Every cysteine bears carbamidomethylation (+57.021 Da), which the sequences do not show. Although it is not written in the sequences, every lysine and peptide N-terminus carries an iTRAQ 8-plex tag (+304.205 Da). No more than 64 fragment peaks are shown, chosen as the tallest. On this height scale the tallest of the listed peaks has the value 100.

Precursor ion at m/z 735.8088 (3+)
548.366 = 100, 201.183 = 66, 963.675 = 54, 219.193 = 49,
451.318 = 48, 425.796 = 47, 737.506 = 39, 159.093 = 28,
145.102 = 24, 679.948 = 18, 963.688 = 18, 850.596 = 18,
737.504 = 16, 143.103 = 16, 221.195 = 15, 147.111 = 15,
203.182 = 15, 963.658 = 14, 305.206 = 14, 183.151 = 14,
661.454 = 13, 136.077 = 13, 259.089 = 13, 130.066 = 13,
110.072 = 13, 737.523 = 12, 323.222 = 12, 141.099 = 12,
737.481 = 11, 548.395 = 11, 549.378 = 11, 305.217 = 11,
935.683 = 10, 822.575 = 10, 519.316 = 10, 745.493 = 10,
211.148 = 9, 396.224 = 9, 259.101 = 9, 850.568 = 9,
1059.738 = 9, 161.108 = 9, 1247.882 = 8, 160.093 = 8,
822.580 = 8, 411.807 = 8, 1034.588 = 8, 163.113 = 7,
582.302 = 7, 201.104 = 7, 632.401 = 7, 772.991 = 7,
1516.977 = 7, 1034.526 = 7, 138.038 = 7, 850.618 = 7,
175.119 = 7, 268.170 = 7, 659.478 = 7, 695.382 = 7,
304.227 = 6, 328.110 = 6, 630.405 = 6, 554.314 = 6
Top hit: KIIPLGQWLPK
Assignment confidence: 0.99
PTMs: only the fixed ones
Monoisotopic mass: 2204.4177 Da
Precursor mass error: -6.0 ppm
Cleavages seen: 7 of 10
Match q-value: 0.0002
Protein match: Uncharacterized protein (Ahy_B03g064011, A0A444ZYG1)
Precursor neutral mass: 2204.405 Da
Fragment ions: 159.093 imm W, 396.224 PLGQ internal, 425.796 b2++, 451.318 y1, 548.366 y2, 582.302 PLGQW internal, 661.454 y3, 679.948 b7++, 695.382 PLGQWL internal, 737.506 b1, 772.991 b8++, 850.596 b2, 935.683 a3, 963.675 b3

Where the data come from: The sample material stems from Arachis hypogaea. Sample conditions: run type: fraction series; material: shell; extract: high-pH reversed-phase peptide fraction; itraq channels: mixed treatment conditions. Enzyme: trypsin. Instrument = TripleTOF 5600.